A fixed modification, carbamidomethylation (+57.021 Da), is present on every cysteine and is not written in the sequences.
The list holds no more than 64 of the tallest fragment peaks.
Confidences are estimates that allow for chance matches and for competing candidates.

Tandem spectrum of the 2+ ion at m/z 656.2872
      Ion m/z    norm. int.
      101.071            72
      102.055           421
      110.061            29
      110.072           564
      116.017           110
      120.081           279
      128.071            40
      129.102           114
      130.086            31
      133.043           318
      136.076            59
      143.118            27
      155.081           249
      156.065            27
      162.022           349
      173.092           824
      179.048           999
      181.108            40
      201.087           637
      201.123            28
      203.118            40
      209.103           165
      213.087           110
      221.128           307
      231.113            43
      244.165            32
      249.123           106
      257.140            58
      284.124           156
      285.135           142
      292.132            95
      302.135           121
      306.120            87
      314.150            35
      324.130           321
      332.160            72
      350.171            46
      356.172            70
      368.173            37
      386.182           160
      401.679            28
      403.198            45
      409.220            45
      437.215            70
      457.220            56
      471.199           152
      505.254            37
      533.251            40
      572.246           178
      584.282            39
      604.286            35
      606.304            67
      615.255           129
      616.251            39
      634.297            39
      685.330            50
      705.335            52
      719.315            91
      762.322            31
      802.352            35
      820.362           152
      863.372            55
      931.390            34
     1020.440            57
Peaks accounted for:
mz,ion
179.048,y1
173.092,a2
201.087,b2
110.072,Imm-H
102.055,Imm-E
324.130,int. HAD
133.043,Imm-C(cam)
221.128,int. TF-CO
120.081,Imm-F
209.103,int. HA
386.182,int. TFH
284.124,b3-H2O
471.199,int. FHAD
285.135,int. FH
615.255,y5
302.135,b3
249.123,int. TF
292.132,y2
332.160,int. TFT-H2O
437.215,int. HADI
356.172,int. FHA
257.140,int. FH-CO
1020.440,b9
457.220,int. TFHA
863.372,y7
350.171,int. TFT
231.113,int. TF-H2O
181.108,int. HA-CO
533.251,int. FTFH
368.173,int. TFH-H2O
762.322,y6
Leading candidate: AETFTFHADIC [secure]
Modified residues: only the fixed ones; Formula: C58H82N14O19S; Calculated mass: 1310.5601 Da; Share of listed intensity explained: 73%; Bonds covered: 7 of 10; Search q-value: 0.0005; Observed mass: 1310.560 Da; Cleavage: one end was not made by the enzyme; Residues whose order the peaks leave open: A1-E2, H7-D9

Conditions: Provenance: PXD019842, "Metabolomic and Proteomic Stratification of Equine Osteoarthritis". Organism of origin: Equus caballus. Sample conditions: material: synovial fluid; extract: native (no depletion). The proteins underwent trypsin digestion. Instrument used: Q Exactive.